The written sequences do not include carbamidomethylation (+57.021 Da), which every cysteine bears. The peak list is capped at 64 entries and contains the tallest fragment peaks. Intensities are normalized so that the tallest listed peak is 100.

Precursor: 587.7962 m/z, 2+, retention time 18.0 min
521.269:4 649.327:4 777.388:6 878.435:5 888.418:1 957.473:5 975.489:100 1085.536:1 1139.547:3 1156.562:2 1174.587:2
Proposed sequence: AQPTQQGTSTR
Reliability: secure
Chemical formula: C46H79N17O19
Monoisotopic mass: 1173.5738 Da
Error: +3.4 ppm
Explained intensity: 95%
Cleavages seen: 5 of 10
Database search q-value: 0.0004
Source protein: Phage protein (A0A6M4B7G0)
Protein positions: 36-46
Interpreted peaks:
521.269 4 y5
649.327 4 y6
777.388 6 y7
878.435 5 y8
888.418 1 unassigned
957.473 5 y9-H2O
975.489 100 y9
1085.536 1 y10-H2O
1139.547 3 unassigned
1156.562 2 unassigned
1174.587 2 parent

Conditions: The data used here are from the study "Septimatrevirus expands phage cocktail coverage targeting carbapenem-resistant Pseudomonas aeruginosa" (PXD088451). Protein digestion was performed with trypsin. Instrument: timsTOF HT.